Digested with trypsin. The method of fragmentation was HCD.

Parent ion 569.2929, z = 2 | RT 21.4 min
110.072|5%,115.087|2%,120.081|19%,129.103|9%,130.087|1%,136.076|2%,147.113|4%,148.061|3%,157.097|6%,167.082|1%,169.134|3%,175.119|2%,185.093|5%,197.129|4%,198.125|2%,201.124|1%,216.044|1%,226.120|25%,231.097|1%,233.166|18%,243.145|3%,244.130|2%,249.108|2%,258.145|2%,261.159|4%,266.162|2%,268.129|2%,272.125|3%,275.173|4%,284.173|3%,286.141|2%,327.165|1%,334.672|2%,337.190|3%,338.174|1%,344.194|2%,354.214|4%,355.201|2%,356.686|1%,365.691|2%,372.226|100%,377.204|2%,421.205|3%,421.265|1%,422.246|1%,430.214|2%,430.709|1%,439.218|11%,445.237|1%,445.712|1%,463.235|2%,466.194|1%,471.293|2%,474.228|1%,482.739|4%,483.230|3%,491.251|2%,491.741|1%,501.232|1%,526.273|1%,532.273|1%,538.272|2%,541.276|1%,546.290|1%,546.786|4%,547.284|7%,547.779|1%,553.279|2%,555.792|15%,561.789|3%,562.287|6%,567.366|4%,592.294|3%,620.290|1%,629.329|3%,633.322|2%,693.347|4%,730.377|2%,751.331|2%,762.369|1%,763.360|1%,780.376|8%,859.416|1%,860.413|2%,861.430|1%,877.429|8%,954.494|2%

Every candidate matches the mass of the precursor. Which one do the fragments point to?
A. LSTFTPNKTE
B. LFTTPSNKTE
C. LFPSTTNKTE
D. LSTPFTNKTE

C, LFPSTTNKTE. For the b and y ions, the match counts are 6 for A, 9 for B, 11 for C and 8 for D.

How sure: very strong
Fragment matches:
F immonium: 120.08
y1: 148.06
y2-H2O: 231.10
a2: 233.17
b2-H2O: 243.15
y2: 249.11
b2: 261.16
int(PST-H2O): 268.13
int(PST): 286.14
y6-H2O²⁺: 338.17
int(TNK): 344.19
y3: 377.20
y8-H2O²⁺: 430.21
y8-NH3²⁺: 430.71
y8²⁺: 439.22
y4-NH3: 474.23
y4: 491.25
int(PSTTN): 501.23
b5: 546.29
y5: 592.29
b6-H2O: 629.33
y6: 693.35
y7-H2O: 762.37
y7-NH3: 763.36
y7: 780.38
y8-H2O: 859.42
y8-NH3: 860.41
y8: 877.43